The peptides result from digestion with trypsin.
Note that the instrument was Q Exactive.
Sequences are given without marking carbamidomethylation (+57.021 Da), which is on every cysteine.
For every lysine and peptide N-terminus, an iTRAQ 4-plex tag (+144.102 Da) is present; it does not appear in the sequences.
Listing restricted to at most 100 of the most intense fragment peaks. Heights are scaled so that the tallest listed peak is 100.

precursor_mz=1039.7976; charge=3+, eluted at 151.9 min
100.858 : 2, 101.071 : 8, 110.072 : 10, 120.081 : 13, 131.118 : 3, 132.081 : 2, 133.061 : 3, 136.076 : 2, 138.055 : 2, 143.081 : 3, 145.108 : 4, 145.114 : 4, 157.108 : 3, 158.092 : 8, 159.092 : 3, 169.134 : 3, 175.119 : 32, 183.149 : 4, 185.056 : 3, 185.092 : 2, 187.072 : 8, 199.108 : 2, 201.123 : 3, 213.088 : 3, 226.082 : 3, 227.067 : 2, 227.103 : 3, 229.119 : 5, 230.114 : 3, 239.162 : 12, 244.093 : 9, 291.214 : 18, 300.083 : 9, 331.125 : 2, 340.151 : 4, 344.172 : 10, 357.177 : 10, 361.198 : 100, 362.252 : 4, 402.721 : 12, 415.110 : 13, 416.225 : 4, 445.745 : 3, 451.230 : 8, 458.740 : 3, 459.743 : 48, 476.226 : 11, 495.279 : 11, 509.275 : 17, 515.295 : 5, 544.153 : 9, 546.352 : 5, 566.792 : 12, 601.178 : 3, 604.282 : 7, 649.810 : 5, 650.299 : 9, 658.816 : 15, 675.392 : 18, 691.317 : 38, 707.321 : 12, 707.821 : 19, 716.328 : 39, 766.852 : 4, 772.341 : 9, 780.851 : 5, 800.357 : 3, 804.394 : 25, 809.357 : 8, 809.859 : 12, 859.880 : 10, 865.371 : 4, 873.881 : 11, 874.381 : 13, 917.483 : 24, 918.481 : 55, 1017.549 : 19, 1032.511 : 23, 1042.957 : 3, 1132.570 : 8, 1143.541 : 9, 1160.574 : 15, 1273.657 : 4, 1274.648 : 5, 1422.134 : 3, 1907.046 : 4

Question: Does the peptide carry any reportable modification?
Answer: Modified: yes (phosphorylation on S8).

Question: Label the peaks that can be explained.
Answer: 175.119 (y1 +R) | 361.198 (y2 +W) | 476.226 (y3 +D) | 604.282 (y4 +Q) | 691.317 (y5 +S) | 804.394 (y6 +L) | 917.483 (y7 +L) | 1032.511 (y8 +D) | 1160.574 (y9 +Q) | 1273.657 (y10 +L) | 546.352 (b2 +KE) | 675.392 (b3 +E) | 402.721 (b4^2+ +E) | 918.481 (b5 +N) | 459.743 (b5^2+) | 1017.549 (b6 +V) | 509.275 (b6^2+) | 1132.570 (b7 +D) | 566.792 (b7^2+) | 650.299 (b8^2+ +S(+79.97)) | 157.108 (y1-18) | 158.092 (y1-17) | 344.172 (y2-17) | 1143.541 (y9-17) | 451.230 (b5-17^2+) | 658.816 (b9-98^2+) | 716.328 (b10-98^2+) | 780.851 (b11-98^2+) | 809.357 (b12-98^2+) | 873.881 (b13-98^2+) | 187.072 (int(EG)) | 201.123 (int(LS)) | 226.082 (int(EN-18)) | 229.119 (int(DL)) | 244.093 (int(EN)) | 331.125 (int(SQD)) | 357.177 (int(LQD)) | 101.071 (immonium Q) | 159.092 (immonium W) | 145.108 (intact tag) | 809.859 (b12-98^2+ iso1) | 874.381 (b13-98^2+ iso1)

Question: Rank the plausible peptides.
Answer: KEEENVDS(+79.97)DDEGELQDLLSQDWR, confident, 99%